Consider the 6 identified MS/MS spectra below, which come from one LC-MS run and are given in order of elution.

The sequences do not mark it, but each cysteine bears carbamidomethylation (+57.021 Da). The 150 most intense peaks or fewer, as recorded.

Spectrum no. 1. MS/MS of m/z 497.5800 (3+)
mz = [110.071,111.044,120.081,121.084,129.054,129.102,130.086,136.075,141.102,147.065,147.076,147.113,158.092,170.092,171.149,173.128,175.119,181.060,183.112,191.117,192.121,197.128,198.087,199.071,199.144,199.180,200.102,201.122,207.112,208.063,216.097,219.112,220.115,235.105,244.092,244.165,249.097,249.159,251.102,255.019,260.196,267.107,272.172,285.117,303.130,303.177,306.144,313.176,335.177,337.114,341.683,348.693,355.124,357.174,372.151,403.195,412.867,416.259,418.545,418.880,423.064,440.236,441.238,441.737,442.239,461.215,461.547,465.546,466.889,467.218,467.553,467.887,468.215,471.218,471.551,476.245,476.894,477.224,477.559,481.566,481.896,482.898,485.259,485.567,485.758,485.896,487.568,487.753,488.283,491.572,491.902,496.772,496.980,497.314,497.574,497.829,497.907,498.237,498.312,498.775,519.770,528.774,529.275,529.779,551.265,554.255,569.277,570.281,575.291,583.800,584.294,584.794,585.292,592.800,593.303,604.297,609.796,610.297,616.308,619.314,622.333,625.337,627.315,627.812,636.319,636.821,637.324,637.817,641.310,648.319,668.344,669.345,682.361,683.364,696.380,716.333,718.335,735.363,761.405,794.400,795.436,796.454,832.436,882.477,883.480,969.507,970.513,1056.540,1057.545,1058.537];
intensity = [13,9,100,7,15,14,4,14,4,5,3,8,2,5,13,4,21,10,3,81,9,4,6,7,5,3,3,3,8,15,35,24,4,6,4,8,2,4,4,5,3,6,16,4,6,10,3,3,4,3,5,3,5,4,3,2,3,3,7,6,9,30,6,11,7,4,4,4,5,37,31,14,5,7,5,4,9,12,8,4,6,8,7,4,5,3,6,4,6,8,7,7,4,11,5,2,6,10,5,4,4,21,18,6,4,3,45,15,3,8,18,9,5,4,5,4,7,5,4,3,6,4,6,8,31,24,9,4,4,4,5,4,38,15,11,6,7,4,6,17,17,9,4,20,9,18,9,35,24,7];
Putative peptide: AFSQSSSLIEHQR at M+1 0.85
Organism: Homo sapiens; Residues whose order the peaks leave open: A1-F2, S7-L8
Ion assignments: 120.081 -> imm. F; 191.117 -> a2; 569.277 -> y4; 682.361 -> y5; 1056.540 -> y9; 216.097 -> int. SQ; 636.319 -> y11^2+; 440.236 -> y3; 219.112 -> b2; 1057.545 -> y9 isotope; 636.821 -> y11^2+ isotope; 175.119 -> y1; 528.774 -> y9^2+; 882.477 -> y7; 584.294 -> y10-17^2+; 969.507 -> y8; 529.275 -> y9^2+ isotope; 683.364 -> y5 isotope; 570.281 -> y4 isotope; 110.071 -> imm. H; 441.737 -> y7^2+; 303.177 -> y2; 192.121 -> a2 isotope; 637.324 -> y11^2+ 2nd isotope; 883.480 -> y7 isotope; 970.513 -> y8 isotope; 584.794 -> y10-17^2+ isotope; 627.812 -> y11-18^2+ isotope; 491.572 -> precursor-17^3+; 583.800 -> y10-18^2+; 207.112 -> int. FS-28; 485.259 -> y8^2+; 442.239 -> y7^2+ isotope; 491.902 -> precursor-17^3+ isotope; 121.084 -> imm. F isotope; 303.130 -> int. SQS; 529.779 -> y9^2+ 2nd isotope; 235.105 -> int. FS; 198.087 -> int. SQ-18; 441.238 -> y3 isotope; 267.107 -> int. EH; 627.315 -> y11-18^2+; 485.758 -> y8^2+ isotope; 593.303 -> y10^2+ isotope; 585.292 -> y10-17^2+ 2nd isotope; 341.683 -> y5^2+; 285.117 -> int. SQS-18; 592.800 -> y10^2+; 519.770 -> y9-18^2+; 551.265 -> y4-18; 220.115 -> b2 isotope; 173.128 -> int. SL-28; 201.122 -> int. SL; 306.144 -> b3; 183.112 -> int. SL-18; 249.097 -> int. EH-18; 158.092 -> y1-17

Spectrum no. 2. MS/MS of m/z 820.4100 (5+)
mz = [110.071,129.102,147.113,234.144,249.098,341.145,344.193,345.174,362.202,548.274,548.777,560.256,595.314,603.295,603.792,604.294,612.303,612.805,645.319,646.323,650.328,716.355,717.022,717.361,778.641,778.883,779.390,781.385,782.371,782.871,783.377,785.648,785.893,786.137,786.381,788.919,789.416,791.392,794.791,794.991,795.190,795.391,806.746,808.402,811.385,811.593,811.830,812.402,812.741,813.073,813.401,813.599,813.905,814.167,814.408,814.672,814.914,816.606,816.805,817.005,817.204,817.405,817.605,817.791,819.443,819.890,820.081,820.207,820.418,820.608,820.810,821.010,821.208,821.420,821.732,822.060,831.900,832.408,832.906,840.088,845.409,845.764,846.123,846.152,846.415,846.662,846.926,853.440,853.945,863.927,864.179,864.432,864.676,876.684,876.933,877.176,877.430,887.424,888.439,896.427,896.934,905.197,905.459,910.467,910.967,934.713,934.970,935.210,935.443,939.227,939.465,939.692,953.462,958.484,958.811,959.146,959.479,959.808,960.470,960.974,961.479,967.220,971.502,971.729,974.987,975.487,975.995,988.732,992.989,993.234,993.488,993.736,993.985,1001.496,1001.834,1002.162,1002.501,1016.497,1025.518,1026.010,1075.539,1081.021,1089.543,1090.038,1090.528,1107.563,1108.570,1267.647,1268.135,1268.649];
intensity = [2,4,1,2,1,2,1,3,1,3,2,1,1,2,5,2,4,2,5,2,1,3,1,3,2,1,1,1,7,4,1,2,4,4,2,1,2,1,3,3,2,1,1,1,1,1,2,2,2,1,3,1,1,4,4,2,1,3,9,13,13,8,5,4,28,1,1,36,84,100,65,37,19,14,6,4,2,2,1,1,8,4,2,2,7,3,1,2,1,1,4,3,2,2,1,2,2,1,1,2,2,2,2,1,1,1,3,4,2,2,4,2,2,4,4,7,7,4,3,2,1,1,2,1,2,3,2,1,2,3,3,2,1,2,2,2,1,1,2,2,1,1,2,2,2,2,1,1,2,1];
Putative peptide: KSEHLSVRPQTALEENETQKEVPQDQHLEAPADQSK at M+1 0.90
Organism: Homo sapiens; Residues whose order the peaks leave open: K1-E3, H4-L5, S6-E14, P23-D25, A32-D33
Ion assignments: 820.207 -> precursor^5+; 817.005 -> precursor-17^5+ isotope; 817.204 -> precursor-17^5+ 2nd isotope; 816.805 -> precursor-17^5+; 817.405 -> precursor-17^5+ 3rd isotope; 845.409 -> y8; 959.479 -> y9 isotope; 782.371 -> y14^2+; 603.792 -> y11-17^2+; 645.319 -> y6; 958.484 -> y9; 782.871 -> y14^2+ isotope; 129.102 -> y1-18; 612.303 -> y11^2+; 960.470 -> y17^2+; 816.606 -> precursor-18^5+; 717.361 -> y19^3+ isotope; 548.274 -> y5; 345.174 -> b3; 716.355 -> y7; 975.487 -> b17^2+ isotope; 110.071 -> imm. H; 341.145 -> int. PQD; 1090.038 -> b19^2+ isotope; 603.295 -> y11-18^2+; 1001.834 -> b26^3+ isotope; 812.402 -> b21^3+; 960.974 -> y17^2+ isotope; 853.440 -> b15^2+; 1089.543 -> b19^2+; 1025.518 -> b18^2+; 896.427 -> y16^2+; 789.416 -> b14^2+ isotope; 1002.162 -> b26^3+ 2nd isotope; 812.741 -> b21^3+ isotope; 974.987 -> b17^2+; 604.294 -> y11-17^2+ isotope; 1001.496 -> b26^3+; 831.900 -> y15^2+; 234.144 -> y2; 896.934 -> y16^2+ isotope; 646.323 -> y6 isotope; 612.805 -> y11^2+ isotope; 975.995 -> b17^2+ 2nd isotope; 832.408 -> y15^2+ isotope; 362.202 -> y3; 910.967 -> b16^2+ isotope; 853.945 -> b15^2+ isotope; 1267.647 -> b22^2+; 783.377 -> y14^2+ 2nd isotope; 1016.497 -> b18-18^2+; 595.314 -> b5; 788.919 -> b14^2+; 961.479 -> y17^2+ 2nd isotope; 717.022 -> y19^3+; 1002.501 -> b26^3+ 3rd isotope; 147.113 -> y1; 887.424 -> y16-18^2+; 344.193 -> y3-18; 1081.021 -> b19-17^2+; 650.328 -> b17^3+; 910.467 -> b16^2+; 813.073 -> b21^3+ 2nd isotope; 832.906 -> y15^2+ 2nd isotope

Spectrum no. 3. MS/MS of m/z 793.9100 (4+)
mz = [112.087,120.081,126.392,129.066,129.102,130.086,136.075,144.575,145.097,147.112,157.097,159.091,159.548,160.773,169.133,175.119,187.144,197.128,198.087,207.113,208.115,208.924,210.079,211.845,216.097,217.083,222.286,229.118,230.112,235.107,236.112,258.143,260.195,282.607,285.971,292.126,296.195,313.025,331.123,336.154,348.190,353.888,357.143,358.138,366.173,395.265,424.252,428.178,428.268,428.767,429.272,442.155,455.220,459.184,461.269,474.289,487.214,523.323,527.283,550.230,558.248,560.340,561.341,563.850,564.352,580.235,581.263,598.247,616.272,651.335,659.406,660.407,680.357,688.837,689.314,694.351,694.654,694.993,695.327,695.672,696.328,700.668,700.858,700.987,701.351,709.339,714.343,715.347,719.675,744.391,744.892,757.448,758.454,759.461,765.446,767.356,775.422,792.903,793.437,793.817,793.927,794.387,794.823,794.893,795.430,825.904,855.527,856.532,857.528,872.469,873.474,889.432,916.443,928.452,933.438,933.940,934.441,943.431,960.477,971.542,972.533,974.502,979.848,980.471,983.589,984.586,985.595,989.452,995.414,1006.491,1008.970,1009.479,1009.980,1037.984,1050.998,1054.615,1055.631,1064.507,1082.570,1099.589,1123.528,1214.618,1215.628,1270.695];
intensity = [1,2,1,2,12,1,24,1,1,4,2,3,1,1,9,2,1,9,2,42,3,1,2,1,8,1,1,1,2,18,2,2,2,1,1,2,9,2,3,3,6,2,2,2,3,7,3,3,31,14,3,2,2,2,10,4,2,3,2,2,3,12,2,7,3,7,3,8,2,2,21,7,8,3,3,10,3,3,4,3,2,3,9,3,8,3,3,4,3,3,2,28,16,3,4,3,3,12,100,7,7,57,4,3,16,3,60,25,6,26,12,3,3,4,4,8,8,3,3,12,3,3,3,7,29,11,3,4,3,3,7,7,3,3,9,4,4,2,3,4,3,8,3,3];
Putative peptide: AYTDFQNNHSSPKPTTLNTAGAPVVVISNK at M+1 0.90
Organism: Homo sapiens; Residues whose order the peaks leave open: A1-Y2, D4-F5, Q6-N18, P23-V24, S28-N29
Ion assignments: 855.527 -> y8; 207.113 -> a2; 428.268 -> y8^2+; 983.589 -> y10; 856.532 -> y8 isotope; 136.075 -> imm. Y; 659.406 -> y6; 235.107 -> b2; 428.767 -> y8^2+ isotope; 560.340 -> y5; 129.102 -> y1-18; 984.586 -> y10 isotope; 461.269 -> y4; 197.128 -> int. PV; 169.133 -> int. PV-28; 1050.998 -> b19-17^2+; 296.195 -> int. PVV; 598.247 -> b5; 216.097 -> int. NT; 395.265 -> int. PVVV; 1009.479 -> b18^2+ isotope; 1008.970 -> b18^2+; 580.235 -> b5-18; 660.407 -> y6 isotope; 857.528 -> y8 2nd isotope; 348.190 -> y3; 1054.615 -> y11; 147.112 -> y1; 1009.980 -> b18^2+ 2nd isotope; 943.431 -> b17-17^2+; 979.848 -> y28^3+; 208.115 -> a2 isotope; 336.154 -> b3; 1123.528 -> b21^2+; 424.252 -> int. PKPT; 429.272 -> y8^2+ 2nd isotope; 985.595 -> y10 2nd isotope; 198.087 -> int. NT-18; 561.341 -> y5 isotope; 230.112 -> int. TAG; 527.283 -> int. PTTLN; 120.081 -> imm. F; 129.066 -> int. AG; 236.112 -> b2 isotope; 217.083 -> int. TD; 130.086 -> y1-17

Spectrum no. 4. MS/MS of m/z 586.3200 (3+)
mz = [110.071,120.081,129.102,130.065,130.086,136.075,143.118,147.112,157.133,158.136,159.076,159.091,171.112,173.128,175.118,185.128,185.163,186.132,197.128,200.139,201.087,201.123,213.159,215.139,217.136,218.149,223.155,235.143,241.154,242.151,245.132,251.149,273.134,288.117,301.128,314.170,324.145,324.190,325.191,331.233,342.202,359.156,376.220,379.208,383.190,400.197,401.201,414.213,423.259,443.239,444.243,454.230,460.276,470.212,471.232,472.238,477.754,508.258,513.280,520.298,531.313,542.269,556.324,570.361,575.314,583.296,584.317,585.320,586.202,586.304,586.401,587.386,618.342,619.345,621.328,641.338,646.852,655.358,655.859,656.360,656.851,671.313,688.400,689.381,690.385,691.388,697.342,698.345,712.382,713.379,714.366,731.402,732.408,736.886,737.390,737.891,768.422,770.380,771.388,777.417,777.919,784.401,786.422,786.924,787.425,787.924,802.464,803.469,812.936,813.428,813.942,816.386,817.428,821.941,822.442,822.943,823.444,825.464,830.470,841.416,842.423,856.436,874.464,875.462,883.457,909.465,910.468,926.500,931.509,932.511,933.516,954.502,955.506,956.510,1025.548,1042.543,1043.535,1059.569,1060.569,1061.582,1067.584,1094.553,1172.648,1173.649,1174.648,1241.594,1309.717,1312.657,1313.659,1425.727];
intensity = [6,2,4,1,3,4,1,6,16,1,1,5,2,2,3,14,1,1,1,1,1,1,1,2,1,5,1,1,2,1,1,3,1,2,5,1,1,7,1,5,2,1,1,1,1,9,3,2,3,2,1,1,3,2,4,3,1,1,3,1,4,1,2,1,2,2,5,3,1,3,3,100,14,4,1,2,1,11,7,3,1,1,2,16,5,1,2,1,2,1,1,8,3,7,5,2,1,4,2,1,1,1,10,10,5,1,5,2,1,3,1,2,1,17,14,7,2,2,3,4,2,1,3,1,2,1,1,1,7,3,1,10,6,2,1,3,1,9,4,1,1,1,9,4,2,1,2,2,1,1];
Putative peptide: IAVYHLQELASAELAK at M+1 0.90
Organism: Homo sapiens; Residues whose order the peaks leave open: none
Ion assignments: 821.941 -> y15^2+; 157.133 -> a2; 689.381 -> y7; 185.128 -> b2; 822.442 -> y15^2+ isotope; 618.342 -> y6; 655.358 -> y12^2+; 786.422 -> y14^2+; 786.924 -> y14^2+ isotope; 954.502 -> b8; 400.197 -> int. VYH; 1172.648 -> y11; 1059.569 -> y10; 931.509 -> y9; 736.886 -> y13^2+; 655.859 -> y12^2+ isotope; 822.943 -> y15^2+ 2nd isotope; 147.112 -> y1; 110.071 -> imm. H; 955.506 -> b8 isotope; 802.464 -> y8; 218.149 -> y2; 301.128 -> int. YH; 787.425 -> y14^2+ 2nd isotope; 331.233 -> y3; 690.385 -> y7 isotope; 737.390 -> y13^2+ isotope; 584.317 -> b5; 136.075 -> imm. Y; 471.232 -> int. AVYH; 129.102 -> y1-18; 1173.649 -> y11 isotope; 1060.569 -> y10 isotope; 619.345 -> y6 isotope; 531.313 -> y5; 932.511 -> y9 isotope; 1042.543 -> y10-17; 656.360 -> y12^2+ 2nd isotope; 251.149 -> int. HL; 460.276 -> y4; 513.280 -> int. VYHL; 813.428 -> y15-17^2+; 401.201 -> int. ELAS; 130.086 -> y1-17; 472.238 -> int. AVYH isotope; 585.320 -> b5 isotope; 737.891 -> y13^2+ 2nd isotope; 414.213 -> int. YHL; 1309.717 -> y12; 1174.648 -> y11 2nd isotope; 556.324 -> a5; 803.469 -> y8 isotope; 823.444 -> y15^2+ 3rd isotope; 288.117 -> int. SAE; 956.510 -> b8 2nd isotope; 171.112 -> int. AV; 825.464 -> b7; 477.754 -> b8^2+; 186.132 -> b2 isotope; 201.123 -> y2-17; 787.924 -> y14^2+ 3rd isotope; 273.134 -> int. YH-28; 1061.582 -> y10 2nd isotope; 159.076 -> int. AS; 542.269 -> int. YHLQ; 201.087 -> int. AE; 158.136 -> a2 isotope; 777.919 -> y14-18^2+ isotope; 1425.727 -> b13; 314.170 -> int. ELA; 812.936 -> y15-18^2+; 1067.584 -> b9; 359.156 -> int. ASAE; 242.151 -> int. LQ; 926.500 -> a8; 223.155 -> int. HL-28; 691.388 -> y7 2nd isotope; 933.516 -> y9 2nd isotope; 143.118 -> int. AV-28; 777.417 -> y14-18^2+; 379.208 -> int. HLQ; 200.139 -> y2-18

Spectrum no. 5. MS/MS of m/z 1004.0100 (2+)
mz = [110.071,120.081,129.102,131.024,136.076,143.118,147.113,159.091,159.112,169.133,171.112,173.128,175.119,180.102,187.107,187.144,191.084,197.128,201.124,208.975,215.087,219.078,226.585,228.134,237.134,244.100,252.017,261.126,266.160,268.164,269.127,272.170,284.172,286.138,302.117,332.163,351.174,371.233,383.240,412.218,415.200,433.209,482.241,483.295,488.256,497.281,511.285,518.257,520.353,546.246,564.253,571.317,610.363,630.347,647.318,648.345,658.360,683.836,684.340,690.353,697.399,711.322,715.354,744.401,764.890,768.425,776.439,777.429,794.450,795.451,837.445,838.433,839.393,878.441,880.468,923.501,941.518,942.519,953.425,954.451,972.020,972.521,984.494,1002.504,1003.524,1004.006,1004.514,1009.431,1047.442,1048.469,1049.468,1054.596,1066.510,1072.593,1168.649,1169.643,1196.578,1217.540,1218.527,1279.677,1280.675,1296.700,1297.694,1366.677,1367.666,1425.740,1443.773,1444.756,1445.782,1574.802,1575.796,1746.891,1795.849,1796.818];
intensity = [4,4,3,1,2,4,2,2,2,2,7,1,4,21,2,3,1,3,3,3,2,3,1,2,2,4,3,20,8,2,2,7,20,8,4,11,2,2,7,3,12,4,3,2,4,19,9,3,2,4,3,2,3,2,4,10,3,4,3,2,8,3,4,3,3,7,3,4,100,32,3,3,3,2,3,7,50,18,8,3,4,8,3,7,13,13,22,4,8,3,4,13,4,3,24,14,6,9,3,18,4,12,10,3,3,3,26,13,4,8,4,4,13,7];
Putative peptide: LM(+15.99)ATMFQNLFPSINVHK 0.99
Organism: Homo sapiens; Residues whose order the peaks leave open: L1-M2
Ion assignments: 794.450 -> y7; 941.518 -> y8; 795.451 -> y7 isotope; 1443.773 -> y12; 1168.649 -> y10; 1004.514 -> precursor^2+ isotope; 261.126 -> b2; 284.172 -> y2; 497.281 -> y4; 1279.677 -> y11-17; 942.519 -> y8 isotope; 1169.643 -> y10 isotope; 1004.006 -> precursor^2+; 1054.596 -> y9; 415.200 -> b4-18; 1296.700 -> y11; 332.163 -> b3; 648.345 -> int. PSINVH; 1297.694 -> y11 isotope; 511.285 -> int. PSINV; 697.399 -> y6; 266.160 -> y2-18; 953.425 -> b8; 1574.802 -> y13; 383.240 -> y3; 923.501 -> y8-18; 1002.504 -> b9-64; 1280.675 -> y11-17 isotope; 110.071 -> imm. H; 1575.796 -> y13 isotope; 120.081 -> imm. F; 1746.891 -> y15; 1049.468 -> b9-17; 433.209 -> b4; 777.429 -> y7-17; 1066.510 -> b9; 647.318 -> b6-64; 546.246 -> b5-18; 776.439 -> y7-18; 711.322 -> b6; 197.128 -> b2-64; 412.218 -> int. PSIN; 564.253 -> b5; 610.363 -> y5; 129.102 -> y1-18; 219.078 -> int. M(+15.99)A; 1425.740 -> y12-18; 839.393 -> b7; 838.433 -> y14^2+; 201.124 -> int. SI; 351.174 -> int. NVH; 237.134 -> int. VH; 268.164 -> b3-64; 228.134 -> int. NL; 147.113 -> y1; 191.084 -> int. M(+15.99)A-28; 173.128 -> int. SI-28

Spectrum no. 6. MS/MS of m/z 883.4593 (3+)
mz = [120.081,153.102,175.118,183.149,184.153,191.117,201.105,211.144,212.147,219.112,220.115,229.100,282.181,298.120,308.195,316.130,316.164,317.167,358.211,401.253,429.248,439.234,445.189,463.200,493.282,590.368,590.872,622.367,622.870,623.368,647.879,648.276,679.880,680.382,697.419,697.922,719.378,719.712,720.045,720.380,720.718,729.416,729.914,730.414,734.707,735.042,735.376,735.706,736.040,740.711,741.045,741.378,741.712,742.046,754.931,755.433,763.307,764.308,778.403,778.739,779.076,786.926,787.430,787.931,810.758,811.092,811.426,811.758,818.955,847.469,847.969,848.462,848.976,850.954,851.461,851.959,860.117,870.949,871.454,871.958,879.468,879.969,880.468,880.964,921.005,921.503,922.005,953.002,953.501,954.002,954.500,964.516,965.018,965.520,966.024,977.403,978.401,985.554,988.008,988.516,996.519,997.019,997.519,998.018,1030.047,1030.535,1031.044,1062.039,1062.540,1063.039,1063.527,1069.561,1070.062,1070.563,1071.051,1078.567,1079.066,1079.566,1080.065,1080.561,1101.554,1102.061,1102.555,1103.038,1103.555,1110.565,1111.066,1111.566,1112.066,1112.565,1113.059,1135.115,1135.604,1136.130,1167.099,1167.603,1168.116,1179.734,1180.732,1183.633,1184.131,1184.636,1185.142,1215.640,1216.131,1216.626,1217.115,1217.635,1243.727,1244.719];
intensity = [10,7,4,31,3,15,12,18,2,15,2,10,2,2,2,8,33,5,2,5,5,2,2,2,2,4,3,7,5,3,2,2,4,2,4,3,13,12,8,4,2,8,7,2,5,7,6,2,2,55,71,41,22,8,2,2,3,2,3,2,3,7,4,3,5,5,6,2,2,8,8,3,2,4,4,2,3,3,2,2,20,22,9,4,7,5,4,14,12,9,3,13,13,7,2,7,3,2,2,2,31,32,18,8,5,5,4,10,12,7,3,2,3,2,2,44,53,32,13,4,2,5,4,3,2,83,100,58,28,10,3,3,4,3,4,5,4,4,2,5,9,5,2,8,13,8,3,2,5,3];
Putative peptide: AFPLPMSFGQDVDAAVGAALVM(+15.99)LRR 0.99
Organism: Homo sapiens; Residues whose order the peaks leave open: A1-F2, A14-R24
Ion assignments: 1111.066 -> y21^2+ isotope; 1110.565 -> y21^2+; 1111.566 -> y21^2+ 2nd isotope; 1079.066 -> y21-64^2+ isotope; 1078.567 -> y21-64^2+; 316.164 -> b3; 997.019 -> y19^2+ isotope; 1079.566 -> y21-64^2+ 2nd isotope; 996.519 -> y19^2+; 183.149 -> int. PL-28; 1112.066 -> y21^2+ 3rd isotope; 879.969 -> y17^2+ isotope; 879.468 -> y17^2+; 997.519 -> y19^2+ 2nd isotope; 211.144 -> int. PL; 219.112 -> b2; 191.117 -> a2; 953.002 -> y18^2+; 965.018 -> y19-64^2+ isotope; 1216.131 -> y23^2+ isotope; 1080.065 -> y21-64^2+ 3rd isotope; 964.516 -> y19-64^2+; 201.105 -> int. PM-28; 1062.540 -> y20^2+ isotope; 953.501 -> y18^2+ isotope; 120.081 -> imm. F; 1062.039 -> y20^2+; 229.100 -> int. PM; 880.468 -> y17^2+ 2nd isotope; 954.002 -> y18^2+ 2nd isotope; 1184.131 -> y23-64^2+ isotope; 1215.640 -> y23^2+; 316.130 -> int. PMS; 729.416 -> y14^2+; 847.469 -> y17-64^2+; 998.018 -> y19^2+ 3rd isotope; 847.969 -> y17-64^2+ isotope; 1216.626 -> y23^2+ 2nd isotope; 729.914 -> y14^2+ isotope; 622.367 -> y12^2+; 965.520 -> y19-64^2+ 2nd isotope; 1063.039 -> y20^2+ 2nd isotope; 921.005 -> y18-64^2+; 786.926 -> y15^2+; 811.426 -> y23^3+ 2nd isotope; 317.167 -> b3 isotope; 1102.061 -> y21-17^2+; 401.253 -> a4; 811.092 -> y23^3+ isotope; 622.870 -> y12^2+ isotope; 810.758 -> y23^3+; 1243.727 -> y12; 429.248 -> b4; 1184.636 -> y23-64^2+ 2nd isotope; 1183.633 -> y23-64^2+; 921.503 -> y18-64^2+ isotope; 1167.603 -> y22^2+ isotope; 590.368 -> y12-64^2+; 787.430 -> y15^2+ isotope; 880.964 -> y17^2+ 3rd isotope; 697.419 -> y14-64^2+; 1102.555 -> y21-17^2+ isotope; 850.954 -> y16^2+; 175.118 -> y1; 1179.734 -> y12-64; 851.461 -> y16^2+ isotope; 922.005 -> y18-64^2+ 2nd isotope; 679.880 -> y13^2+; 1167.099 -> y22^2+; 954.500 -> y18^2+ 3rd isotope; 623.368 -> y12^2+ 2nd isotope; 697.922 -> y14-64^2+ isotope; 787.931 -> y15^2+ 2nd isotope; 590.872 -> y12-64^2+ isotope; 779.076 -> y22^3+ 2nd isotope; 870.949 -> y17-17^2+; 778.403 -> y22^3+; 184.153 -> int. PL-28 isotope; 871.454 -> y17-17^2+ isotope; 754.931 -> y15-64^2+; 1180.732 -> y12-64 isotope; 308.195 -> int. PLP; 1185.142 -> y23-64^2+ 3rd isotope; 988.516 -> y19-17^2+ isotope; 680.382 -> y13^2+ isotope; 811.758 -> y23^3+ 3rd isotope; 439.234 -> int. PLPM; 966.024 -> y19-64^2+ 3rd isotope; 212.147 -> int. PL isotope; 298.120 -> int. PMS-18; 358.211 -> int. FPL; 755.433 -> y15-64^2+ isotope; 1101.554 -> y21-18^2+; 648.276 -> int. PMSFGQ; 851.959 -> y16^2+ 2nd isotope; 220.115 -> b2 isotope; 778.739 -> y22^3+ isotope; 493.282 -> y9-17^2+; 647.879 -> y13-64^2+; 871.958 -> y17-17^2+ 2nd isotope; 818.955 -> y16-64^2+; 730.414 -> y14^2+ 2nd isotope; 985.554 -> y9-17; 463.200 -> int. PMSF; 988.008 -> y19-17^2+

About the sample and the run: Organism of origin: Homo sapiens. Proteolysis was carried out with trypsin. Dissociation method: HCD.